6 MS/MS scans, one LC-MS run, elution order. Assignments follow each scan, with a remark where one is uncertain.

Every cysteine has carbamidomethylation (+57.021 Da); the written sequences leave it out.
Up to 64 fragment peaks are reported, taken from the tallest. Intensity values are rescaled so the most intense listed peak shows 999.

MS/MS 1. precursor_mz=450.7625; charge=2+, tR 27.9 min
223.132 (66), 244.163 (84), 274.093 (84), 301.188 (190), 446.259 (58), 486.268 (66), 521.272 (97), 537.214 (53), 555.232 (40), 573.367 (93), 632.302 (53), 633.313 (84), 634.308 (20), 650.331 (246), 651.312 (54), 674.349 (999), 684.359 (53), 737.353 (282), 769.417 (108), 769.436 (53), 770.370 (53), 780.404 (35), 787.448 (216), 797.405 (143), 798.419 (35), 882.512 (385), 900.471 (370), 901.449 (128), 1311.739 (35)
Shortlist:
* LLTSNQPK, 55%
Peak annotations: 674.349 y6 | 769.417 y7-H2O | 244.163 y2 | 486.268 y4

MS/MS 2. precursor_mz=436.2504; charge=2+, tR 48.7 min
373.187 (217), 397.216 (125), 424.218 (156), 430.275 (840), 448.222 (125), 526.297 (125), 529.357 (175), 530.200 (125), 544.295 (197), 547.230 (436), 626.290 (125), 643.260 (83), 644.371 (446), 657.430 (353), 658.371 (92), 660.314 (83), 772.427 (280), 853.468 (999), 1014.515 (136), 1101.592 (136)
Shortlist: not identified

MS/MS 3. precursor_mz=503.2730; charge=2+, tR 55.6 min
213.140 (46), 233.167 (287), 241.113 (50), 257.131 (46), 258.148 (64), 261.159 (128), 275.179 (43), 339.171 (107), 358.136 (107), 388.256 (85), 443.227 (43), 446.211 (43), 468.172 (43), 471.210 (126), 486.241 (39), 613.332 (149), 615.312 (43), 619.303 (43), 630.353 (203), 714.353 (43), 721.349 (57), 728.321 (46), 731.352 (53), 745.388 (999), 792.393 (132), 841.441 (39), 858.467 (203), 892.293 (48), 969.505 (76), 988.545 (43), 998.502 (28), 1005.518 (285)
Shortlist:
* FLDQNLQK, 80%
Peak annotations: 745.388 y6 | 233.167 a2 | 858.467 y7 | 630.353 y5 | 613.332 y5-NH3 | 261.159 b2 | 358.136 int DQN | 388.256 y3 | 258.148 y2-NH3 | 714.353 b6-NH3 | 841.441 y7-NH3

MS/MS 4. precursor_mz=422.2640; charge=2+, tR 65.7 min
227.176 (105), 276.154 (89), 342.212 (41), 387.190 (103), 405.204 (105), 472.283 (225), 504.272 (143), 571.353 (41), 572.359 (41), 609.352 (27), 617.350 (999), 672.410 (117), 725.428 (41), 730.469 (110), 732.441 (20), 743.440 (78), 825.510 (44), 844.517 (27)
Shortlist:
* LILVEEK, 80%
Peak annotations: 617.350 y5 | 504.272 y4 | 227.176 b2 | 405.204 y3 | 387.190 y3-H2O | 276.154 y2

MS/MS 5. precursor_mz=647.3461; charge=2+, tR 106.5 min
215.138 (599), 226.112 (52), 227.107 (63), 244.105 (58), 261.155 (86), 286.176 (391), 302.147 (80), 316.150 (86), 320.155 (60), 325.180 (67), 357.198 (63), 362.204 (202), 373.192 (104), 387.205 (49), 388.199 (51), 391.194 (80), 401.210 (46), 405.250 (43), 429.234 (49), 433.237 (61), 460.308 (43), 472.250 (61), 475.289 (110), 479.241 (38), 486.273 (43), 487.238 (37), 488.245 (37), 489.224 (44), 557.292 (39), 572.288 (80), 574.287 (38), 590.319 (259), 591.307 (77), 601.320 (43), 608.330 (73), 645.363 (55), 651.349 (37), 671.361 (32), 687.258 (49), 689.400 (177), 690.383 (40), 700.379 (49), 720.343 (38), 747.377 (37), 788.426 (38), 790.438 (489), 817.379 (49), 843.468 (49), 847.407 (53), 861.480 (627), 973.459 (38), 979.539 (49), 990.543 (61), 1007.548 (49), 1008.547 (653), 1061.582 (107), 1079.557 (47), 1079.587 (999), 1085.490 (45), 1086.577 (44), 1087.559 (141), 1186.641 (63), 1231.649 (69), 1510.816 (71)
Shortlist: no reliable match

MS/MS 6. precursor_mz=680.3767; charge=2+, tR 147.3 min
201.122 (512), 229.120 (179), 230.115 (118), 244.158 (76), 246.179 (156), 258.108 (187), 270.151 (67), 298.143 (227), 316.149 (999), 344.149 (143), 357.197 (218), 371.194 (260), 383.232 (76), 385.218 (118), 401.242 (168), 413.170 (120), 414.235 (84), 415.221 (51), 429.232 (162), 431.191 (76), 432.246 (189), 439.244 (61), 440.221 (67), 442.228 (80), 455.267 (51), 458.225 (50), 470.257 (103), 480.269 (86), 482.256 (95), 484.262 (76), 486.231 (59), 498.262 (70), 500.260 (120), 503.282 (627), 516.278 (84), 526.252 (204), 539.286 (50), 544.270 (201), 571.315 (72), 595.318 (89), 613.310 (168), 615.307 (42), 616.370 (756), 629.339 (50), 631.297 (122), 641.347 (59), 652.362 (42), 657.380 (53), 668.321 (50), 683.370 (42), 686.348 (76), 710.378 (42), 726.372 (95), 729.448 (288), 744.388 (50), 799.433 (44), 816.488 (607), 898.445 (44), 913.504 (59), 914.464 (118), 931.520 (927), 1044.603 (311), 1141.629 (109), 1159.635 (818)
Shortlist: no reliable match

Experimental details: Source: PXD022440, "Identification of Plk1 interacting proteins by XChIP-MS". Species of origin: Xenopus laevis. The study asks which chromatin-bound and nuclear proteins interact with Polo-like kinase 1 during unperturbed DNA replication in Xenopus egg extracts. Sperm nuclei replicated in extract for 15 or 60 minutes were cross-linked, their chromatin was sheared, and it was immunoprecipitated with anti-Plk1 or pre-immune control serum before shotgun proteomics. Experimental condition: material: chromatin immunoprecipitate from sperm nuclei replicated in egg extract; extract: formaldehyde cross-linked chromatin immunoprecipitation, in-gel tryptic digest. Digested with trypsin. Instrument | TripleTOF 4600.